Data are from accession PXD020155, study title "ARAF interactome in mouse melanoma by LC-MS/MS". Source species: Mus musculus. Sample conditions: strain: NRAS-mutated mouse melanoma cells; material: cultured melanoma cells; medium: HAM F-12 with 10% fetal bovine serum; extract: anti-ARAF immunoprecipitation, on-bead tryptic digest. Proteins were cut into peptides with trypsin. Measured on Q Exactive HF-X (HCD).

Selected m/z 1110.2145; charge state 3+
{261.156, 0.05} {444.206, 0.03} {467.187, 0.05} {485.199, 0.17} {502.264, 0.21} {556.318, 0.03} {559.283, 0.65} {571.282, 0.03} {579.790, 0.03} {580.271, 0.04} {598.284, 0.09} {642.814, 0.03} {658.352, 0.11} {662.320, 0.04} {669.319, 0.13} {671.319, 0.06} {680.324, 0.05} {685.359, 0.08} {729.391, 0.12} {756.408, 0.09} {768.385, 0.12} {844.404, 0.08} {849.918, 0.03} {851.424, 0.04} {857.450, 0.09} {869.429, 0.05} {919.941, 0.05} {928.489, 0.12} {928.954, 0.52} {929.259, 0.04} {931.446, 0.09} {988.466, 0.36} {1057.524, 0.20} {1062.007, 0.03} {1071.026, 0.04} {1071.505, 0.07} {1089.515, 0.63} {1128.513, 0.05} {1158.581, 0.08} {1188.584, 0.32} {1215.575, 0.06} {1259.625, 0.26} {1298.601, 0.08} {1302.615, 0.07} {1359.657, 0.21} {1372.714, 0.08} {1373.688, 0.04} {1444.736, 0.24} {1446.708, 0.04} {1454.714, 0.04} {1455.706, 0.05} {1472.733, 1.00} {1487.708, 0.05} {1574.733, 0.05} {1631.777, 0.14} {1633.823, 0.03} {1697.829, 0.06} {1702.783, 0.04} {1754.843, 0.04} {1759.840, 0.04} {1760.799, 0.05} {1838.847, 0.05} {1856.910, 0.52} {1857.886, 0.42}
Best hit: GRVTAAEATAETGSGLPGAGSDLAVTGSDAVGPGSGGK (0.99)
Modifications: none
Elemental formula: C136H226N42O55
Theoretical neutral mass: 3327.6179 Da
Error: +1.1 ppm
Share of listed intensity explained: 83%
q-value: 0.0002
From protein: A-kinase anchoring protein 17A (Akap17a, A0AAA9WW07)
Position in protein: 543-580
Organism: Mus musculus
Measured neutral mass: 3327.622 Da
Residues whose order the peaks leave open: G1-A6, G18-A19, P33-S35, G36-K38
Identified fragments: 261.16 y3, 485.20 PGAGSD internal, 502.26 y6, 556.32 b6, 559.28 y7, 571.28 b12-NH3^2, 579.79 b12^2, 642.81 b14-H2O^2, 658.35 y8, 671.32 b15-H2O^2, 680.32 b15^2, 685.36 b7, 729.39 y9, 756.41 b8, 844.40 y10, 857.45 b9, 869.43 b20-NH3^2, 919.94 y22-H2O^2, 928.49 b10, 928.95 y22^2, 931.45 y11, 988.47 y12, 1057.52 b11, 1062.01 b24-H2O^2, 1071.03 b24^2, 1071.51 y13-H2O, 1089.52 y13, 1158.58 b12, 1188.58 y14, 1215.58 b13, 1259.63 y15, 1302.62 b14, 1359.66 b15, 1372.71 y16, 1444.74 a16, 1454.71 b16-H2O, 1455.71 b16-NH3, 1472.73 b16, 1487.71 y17, 1631.78 y19, 1697.83 b19, 1754.84 b20, 1759.84 y21, 1856.91 y22